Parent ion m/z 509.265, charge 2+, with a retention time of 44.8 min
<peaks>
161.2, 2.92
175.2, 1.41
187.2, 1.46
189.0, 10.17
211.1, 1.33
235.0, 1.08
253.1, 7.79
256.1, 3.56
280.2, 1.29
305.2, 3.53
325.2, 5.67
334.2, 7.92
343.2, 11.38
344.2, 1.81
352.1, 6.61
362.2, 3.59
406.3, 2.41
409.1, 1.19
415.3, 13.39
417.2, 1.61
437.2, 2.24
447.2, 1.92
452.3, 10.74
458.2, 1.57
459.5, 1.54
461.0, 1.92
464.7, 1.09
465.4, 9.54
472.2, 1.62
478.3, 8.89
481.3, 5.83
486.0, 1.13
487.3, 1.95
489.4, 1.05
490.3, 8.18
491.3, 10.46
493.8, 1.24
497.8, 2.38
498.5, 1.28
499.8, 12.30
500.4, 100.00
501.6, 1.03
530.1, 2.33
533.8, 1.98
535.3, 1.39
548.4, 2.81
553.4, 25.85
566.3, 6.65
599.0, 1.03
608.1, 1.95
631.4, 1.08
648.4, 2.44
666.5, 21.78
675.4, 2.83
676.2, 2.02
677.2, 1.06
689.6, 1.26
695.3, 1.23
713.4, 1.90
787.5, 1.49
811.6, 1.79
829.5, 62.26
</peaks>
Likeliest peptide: STYLTFTGK, probability 0.99
Modifications: none | Calculated monoisotopic mass: 1016.5179 Da | Explained intensity: 69% | Neutral mass: 1016.515 Da | Order not shown by the fragments: S1-T2, T7-K9
Ion assignments: precursor-H2O^2 = 500.4, y7 = 829.5, y5 = 553.4, y6 = 666.5, y7^2 = 415.3, y4 = 452.3, b2 = 189.0, b4 = 465.4, b3-H2O = 334.2, b5 = 566.3, b3 = 352.1, y3 = 305.2, a2 = 161.2, b5-H2O = 548.4, y6-H2O = 648.4, y7-H2O^2 = 406.3, a4 = 437.2

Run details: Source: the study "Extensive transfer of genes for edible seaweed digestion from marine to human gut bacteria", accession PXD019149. Organism of origin: Bacteroides thetaiotaomicron. Sample details: strain: 3731. Peptides were generated by digestion with trypsin. The instrument in this experiment was LTQ Orbitrap Classic; ions were fragmented by CID. Fragment tolerance: 0.5 m/z.